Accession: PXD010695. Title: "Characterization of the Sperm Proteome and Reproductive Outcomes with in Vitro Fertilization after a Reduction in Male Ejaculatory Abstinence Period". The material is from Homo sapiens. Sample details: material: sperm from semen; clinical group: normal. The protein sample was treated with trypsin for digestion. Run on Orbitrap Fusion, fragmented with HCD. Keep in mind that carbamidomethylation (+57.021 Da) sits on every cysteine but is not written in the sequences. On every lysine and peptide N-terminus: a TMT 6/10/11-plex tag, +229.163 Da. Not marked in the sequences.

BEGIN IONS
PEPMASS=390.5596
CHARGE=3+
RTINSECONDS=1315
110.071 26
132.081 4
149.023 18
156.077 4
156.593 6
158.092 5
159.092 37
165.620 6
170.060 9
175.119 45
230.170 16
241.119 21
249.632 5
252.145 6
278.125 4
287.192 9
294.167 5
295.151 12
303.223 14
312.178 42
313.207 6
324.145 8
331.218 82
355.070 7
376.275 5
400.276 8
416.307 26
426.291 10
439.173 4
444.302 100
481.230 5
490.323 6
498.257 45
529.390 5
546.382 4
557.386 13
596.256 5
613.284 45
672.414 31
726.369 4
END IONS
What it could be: {"TLIDWHR": "99%"}
Molecular formula: C51[13C]4H85N14[15N]O13
Bonds covered: 6 of 6
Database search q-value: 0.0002
Species: Homo sapiens
Precursor neutral mass: 1168.657 Da
Peak labels: 110.071 = H immonium, 156.593 = y2^2, 158.092 = y1-NH3, 159.092 = W immonium, 175.119 = y1, 230.170 = whole tag, 241.119 = y3-NH3^2, 249.632 = y3^2, 294.167 = y2-H2O, 295.151 = y2-NH3, 303.223 = a1, 312.178 = y2, 324.145 = int(WH), 331.218 = b1, 416.307 = a2, 426.291 = b2-H2O, 439.173 = int(DWH), 444.302 = b2, 481.230 = y3-NH3, 498.257 = y3, 529.390 = a3, 557.386 = b3, 596.256 = y4-NH3, 613.284 = y4, 672.414 = b4, 726.369 = y5